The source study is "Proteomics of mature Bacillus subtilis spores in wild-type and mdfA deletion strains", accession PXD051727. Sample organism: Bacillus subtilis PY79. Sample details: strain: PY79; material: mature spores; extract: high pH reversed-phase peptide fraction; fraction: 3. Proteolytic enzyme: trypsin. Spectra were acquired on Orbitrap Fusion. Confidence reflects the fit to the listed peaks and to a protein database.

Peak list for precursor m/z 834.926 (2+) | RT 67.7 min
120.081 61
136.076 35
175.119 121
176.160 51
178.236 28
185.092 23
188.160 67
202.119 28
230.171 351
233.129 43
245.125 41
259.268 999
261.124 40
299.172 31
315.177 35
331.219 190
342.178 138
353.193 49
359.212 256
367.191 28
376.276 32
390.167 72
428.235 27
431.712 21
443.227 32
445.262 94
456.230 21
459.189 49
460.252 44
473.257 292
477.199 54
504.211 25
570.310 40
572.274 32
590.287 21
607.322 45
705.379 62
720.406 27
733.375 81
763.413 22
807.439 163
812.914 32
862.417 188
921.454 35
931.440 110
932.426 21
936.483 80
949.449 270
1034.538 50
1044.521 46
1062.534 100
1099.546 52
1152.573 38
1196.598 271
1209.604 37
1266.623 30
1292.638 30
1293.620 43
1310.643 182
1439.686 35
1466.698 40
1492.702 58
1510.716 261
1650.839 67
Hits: {"(+229.16)-ENPYESIFTPSR": "firm, 99%"}
Mods: a TMT 6/10/11-plex tag on the N-terminus | Formula: C72[13C]4H114N17[15N]O24 | Calculated mass: 1667.8358 Da | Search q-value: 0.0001 | Taxon: Bacillus subtilis | Observed mass: 1667.837 Da | Residues whose order the peaks leave open: P10-S11
Annotated peaks:
ion	m/z
imm. F	120.081
imm. Y	136.076
y1	175.119
int(PS)	185.092
tag ion	230.171
int(PY-28)	233.129
y2-17	245.125
int(PY)	261.124
a1	331.219
y3-17	342.178
b1	359.212
int(PYE)	390.167
y4-17	443.227
a2	445.262
b2-17	456.230
y4	460.252
b2	473.257
int(PYES)	477.199
int(NPYE)	504.211
b3	570.310
int(PYESI)	590.287
y5	607.322
a4	705.379
y6	720.406
b4	733.375
y7	807.439
b5	862.417
a6	921.454
b6-18	931.440
b6-17	932.426
y8	936.483
b6	949.449
a7	1034.538
b7-18	1044.521
b7	1062.534
y9	1099.546
y10	1196.598
b8	1209.604
b9-18	1292.638
b9-17	1293.620
b9	1310.643